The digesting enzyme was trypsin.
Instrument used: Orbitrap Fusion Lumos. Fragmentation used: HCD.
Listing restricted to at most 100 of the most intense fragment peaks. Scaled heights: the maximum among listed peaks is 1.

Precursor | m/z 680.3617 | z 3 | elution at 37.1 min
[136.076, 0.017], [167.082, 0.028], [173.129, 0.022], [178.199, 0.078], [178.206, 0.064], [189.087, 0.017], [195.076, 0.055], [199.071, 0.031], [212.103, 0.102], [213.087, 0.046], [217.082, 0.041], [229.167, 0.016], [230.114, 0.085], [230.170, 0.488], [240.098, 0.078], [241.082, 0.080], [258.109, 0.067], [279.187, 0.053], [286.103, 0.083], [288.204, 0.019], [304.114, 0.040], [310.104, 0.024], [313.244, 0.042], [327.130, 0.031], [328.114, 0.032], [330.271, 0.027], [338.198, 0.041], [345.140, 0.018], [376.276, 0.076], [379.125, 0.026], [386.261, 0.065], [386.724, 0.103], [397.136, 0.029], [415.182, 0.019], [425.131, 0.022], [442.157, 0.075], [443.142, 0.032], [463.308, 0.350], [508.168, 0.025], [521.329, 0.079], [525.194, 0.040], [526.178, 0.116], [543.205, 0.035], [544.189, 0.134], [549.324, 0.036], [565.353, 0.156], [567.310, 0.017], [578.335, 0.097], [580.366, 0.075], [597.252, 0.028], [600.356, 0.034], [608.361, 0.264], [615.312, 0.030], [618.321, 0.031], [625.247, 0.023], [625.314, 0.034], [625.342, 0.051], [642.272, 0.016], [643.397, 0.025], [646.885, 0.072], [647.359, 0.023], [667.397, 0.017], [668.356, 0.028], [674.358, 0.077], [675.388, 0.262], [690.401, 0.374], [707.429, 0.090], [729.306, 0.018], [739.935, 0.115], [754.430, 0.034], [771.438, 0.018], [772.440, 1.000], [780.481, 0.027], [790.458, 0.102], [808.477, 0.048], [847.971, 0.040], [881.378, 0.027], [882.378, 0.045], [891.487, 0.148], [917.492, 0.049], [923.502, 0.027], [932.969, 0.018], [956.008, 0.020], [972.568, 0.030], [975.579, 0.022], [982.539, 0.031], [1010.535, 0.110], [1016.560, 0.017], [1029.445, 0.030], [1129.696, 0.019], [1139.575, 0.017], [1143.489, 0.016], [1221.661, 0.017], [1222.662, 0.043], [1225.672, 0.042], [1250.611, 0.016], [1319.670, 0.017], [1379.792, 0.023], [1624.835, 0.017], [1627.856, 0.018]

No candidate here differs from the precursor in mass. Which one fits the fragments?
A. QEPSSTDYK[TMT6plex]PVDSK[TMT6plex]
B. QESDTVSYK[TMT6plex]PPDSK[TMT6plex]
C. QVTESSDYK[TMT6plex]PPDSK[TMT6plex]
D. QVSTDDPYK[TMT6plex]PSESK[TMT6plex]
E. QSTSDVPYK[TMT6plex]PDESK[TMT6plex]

B. Matches among the b and y ions: 6 for A, 19 for B, 11 for C, 3 for D and 4 for E.

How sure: confident
What each peak is: Y immonium = 136.076 | internal-ES-CO = 189.087 | internal-ES-H2O = 199.071 | internal-PD = 213.087 | internal-ES = 217.082 | a2 = 230.114 | intact tag = 230.170 | b2-H2O = 240.098 | b2-NH3 = 241.082 | b2 = 258.109 | internal-SDT-H2O = 286.103 | internal-SDT = 304.114 | b3-H2O = 327.130 | b3-NH3 = 328.114 | y4^2 = 338.198 | b3 = 345.140 | y1 = 376.276 | y5^2 = 386.724 | b4-H2O = 442.157 | b4-NH3 = 443.142 | y2 = 463.308 | internal-YK[TMT6plex] = 521.329 | b5-H2O = 543.205 | b5-NH3 = 544.189 | y6^2 = 565.353 | y3 = 578.335 | internal-SYK[TMT6plex] = 608.361 | b9-H2O^2 = 625.314 | b6-H2O = 642.272 | y7^2 = 646.885 | internal-K[TMT6plex]PPD = 667.397 | parent-H2O^3 = 674.358 | y4 = 675.388 | y8^2 = 690.401 | internal-VSYK[TMT6plex] = 707.429 | b7-H2O = 729.306 | y9^2 = 739.935 | y5-H2O = 754.430 | y5 = 772.440 | y10^2 = 790.458 | y11^2 = 847.971 | y12^2 = 891.487 | y13^2 = 956.008 | y6 = 1129.696 | b9-NH3 = 1250.611 | y8 = 1379.792